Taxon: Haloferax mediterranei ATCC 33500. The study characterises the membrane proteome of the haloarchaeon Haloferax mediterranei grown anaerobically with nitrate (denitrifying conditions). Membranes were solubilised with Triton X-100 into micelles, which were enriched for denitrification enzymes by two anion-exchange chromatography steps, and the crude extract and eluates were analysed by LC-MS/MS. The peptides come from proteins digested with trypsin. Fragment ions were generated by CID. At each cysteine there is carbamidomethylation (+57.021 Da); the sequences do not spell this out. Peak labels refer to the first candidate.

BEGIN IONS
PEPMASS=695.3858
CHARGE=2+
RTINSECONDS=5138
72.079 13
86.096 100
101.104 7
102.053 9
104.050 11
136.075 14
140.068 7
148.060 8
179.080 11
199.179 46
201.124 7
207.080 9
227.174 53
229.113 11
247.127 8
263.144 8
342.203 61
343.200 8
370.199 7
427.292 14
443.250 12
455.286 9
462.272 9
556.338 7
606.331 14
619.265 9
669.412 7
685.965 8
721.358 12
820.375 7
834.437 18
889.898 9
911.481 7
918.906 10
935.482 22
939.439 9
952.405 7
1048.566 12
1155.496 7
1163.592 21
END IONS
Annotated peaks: 462.272: y4, 606.331: y6, 721.358: y7, 834.437: y8, 935.482: y9, 1048.566: y10, 1163.592: y11, 227.174: b2, 342.203: b3, 455.286: b4, 556.338: b5, 669.412: b6, 201.124: y2-NH3, 199.179: a2, 427.292: a4, 443.250: int. LDIT, 86.096: Imm-L/I, 104.050: Imm-M
Suggested sequence: LLDITLDGSIMAK (near certain)
Modifications: none
Elemental formula: C61H108N14O20S
Bond coverage: 7 of 12
Species: Haloferax mediterranei
Order not fixed by the main ion series: G8-S9, I10-K13